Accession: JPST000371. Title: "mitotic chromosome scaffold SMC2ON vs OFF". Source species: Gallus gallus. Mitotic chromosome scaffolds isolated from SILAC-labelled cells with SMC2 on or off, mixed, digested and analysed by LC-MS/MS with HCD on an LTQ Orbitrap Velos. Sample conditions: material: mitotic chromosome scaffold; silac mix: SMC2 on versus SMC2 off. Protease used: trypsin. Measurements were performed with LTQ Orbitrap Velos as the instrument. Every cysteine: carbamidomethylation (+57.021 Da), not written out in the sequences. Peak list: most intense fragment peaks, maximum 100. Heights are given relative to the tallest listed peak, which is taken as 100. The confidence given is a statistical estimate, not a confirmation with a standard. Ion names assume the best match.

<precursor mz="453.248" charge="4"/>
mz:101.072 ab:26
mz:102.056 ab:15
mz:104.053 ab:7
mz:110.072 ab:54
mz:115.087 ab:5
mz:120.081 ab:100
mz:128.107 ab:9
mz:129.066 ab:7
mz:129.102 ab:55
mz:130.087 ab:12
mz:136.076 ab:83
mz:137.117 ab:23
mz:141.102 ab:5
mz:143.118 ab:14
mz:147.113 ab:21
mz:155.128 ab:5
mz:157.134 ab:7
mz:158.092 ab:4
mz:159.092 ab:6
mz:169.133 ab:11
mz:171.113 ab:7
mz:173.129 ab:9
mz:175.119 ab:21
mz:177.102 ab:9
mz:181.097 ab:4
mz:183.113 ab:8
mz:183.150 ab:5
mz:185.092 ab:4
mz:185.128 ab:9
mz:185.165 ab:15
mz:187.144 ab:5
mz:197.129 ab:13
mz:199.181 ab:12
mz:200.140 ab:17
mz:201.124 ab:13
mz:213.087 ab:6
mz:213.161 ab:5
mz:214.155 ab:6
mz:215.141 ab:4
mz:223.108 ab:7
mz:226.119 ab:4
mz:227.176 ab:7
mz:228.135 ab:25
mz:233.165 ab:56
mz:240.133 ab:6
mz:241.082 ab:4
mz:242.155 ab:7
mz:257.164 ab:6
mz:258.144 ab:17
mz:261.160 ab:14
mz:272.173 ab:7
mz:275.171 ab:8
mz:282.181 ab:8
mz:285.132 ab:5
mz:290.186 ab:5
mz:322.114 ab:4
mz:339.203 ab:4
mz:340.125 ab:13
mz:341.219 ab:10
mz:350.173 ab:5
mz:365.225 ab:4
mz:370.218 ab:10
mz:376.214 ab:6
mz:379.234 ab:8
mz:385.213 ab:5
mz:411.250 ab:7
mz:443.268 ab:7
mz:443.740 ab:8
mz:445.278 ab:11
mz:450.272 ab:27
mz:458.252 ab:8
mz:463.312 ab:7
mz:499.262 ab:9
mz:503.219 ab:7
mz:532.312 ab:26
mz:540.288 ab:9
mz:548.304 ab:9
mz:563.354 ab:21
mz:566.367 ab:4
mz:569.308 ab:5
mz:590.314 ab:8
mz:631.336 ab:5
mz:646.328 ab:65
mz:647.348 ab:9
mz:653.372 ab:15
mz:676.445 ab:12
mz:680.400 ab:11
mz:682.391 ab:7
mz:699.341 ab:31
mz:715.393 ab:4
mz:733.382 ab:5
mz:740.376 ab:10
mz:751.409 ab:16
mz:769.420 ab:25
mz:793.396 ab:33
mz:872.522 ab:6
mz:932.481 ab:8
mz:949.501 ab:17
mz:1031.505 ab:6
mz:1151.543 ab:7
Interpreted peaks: y1 at 155.128, y4 at 503.219, y6 at 699.341, y6++ at 350.173, y8 at 949.501, y10 at 1151.543, b2 at 213.161, b4 at 463.312, y1-H2O at 137.117, b5-NH3++ at 272.173, b7-NH3++ at 365.225, a2 at 185.165, M immonium at 104.053, H immonium at 110.072
Likeliest peptide: VIK[Label:13C(6)15N(2)]NPVSDHLPVGCMK[Label:13C(6)15N(2)] (0.50); or anything else (0.50)
Observed mass: 1808.963 Da